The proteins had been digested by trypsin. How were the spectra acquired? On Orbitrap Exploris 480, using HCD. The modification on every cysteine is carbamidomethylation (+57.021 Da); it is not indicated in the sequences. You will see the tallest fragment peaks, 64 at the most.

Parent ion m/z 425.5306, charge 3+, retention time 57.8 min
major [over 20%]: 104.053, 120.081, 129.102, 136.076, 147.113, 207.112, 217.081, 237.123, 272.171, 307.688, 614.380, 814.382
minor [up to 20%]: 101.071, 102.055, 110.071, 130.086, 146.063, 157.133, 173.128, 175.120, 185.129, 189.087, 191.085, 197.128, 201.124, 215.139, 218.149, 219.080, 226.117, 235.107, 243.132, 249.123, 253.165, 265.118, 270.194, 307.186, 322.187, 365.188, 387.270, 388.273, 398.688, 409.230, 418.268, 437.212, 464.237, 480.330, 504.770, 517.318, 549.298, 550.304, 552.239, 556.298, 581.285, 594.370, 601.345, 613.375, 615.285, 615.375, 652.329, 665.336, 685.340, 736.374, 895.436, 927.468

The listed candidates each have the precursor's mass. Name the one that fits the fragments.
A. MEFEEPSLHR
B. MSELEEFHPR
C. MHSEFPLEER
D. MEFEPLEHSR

B = MSELEEFHPR.

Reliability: high
Explained peaks:
- 120.081: imm(F)
- 104.053: imm(M)
- 272.171: y2
- 814.382: y6
- 685.340: y5
- 110.071: imm(H)
- 927.468: y7
- 175.120: y1
- 556.298: y4
- 409.230: y3
- 191.085: a2
- 102.055: imm(E)
- 219.080: b2
- 464.237: y7++
- 398.688: y6-H2O++